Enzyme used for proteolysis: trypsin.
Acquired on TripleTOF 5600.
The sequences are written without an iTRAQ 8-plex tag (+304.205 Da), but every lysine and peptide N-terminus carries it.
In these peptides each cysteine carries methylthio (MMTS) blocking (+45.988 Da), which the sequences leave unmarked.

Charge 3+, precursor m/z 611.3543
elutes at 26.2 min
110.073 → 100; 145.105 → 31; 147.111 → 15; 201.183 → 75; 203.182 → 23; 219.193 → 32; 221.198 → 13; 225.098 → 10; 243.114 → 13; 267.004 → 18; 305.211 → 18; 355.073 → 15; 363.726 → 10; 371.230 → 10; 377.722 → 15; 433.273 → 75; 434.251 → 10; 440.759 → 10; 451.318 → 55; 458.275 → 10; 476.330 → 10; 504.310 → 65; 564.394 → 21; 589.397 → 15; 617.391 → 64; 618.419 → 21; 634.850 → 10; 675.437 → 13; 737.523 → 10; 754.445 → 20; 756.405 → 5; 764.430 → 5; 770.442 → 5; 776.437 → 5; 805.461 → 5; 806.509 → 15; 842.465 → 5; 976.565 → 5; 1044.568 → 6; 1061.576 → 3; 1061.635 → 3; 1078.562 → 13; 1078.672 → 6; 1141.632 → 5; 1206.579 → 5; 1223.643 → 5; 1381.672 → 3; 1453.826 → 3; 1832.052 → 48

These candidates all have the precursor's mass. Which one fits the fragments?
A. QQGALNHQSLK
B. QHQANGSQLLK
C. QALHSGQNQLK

Answer: C, QALHSGQNQLK. The number of matched b and y ions is 3 for A, 3 for B and 8 for C.

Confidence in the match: almost certain, 99%
Fragment ions:
ion	m/z
imm. H	110.073
internal-HS	225.098
intact tag	305.211
b4^2	377.722
b1	433.273
b6-H2O^2	440.759
y1	451.318
b2	504.310
y2	564.394
a3	589.397
b3	617.391
y3-NH3	675.437
b4	754.445
y4	806.509
y7-NH3	1061.576
precursor	1832.052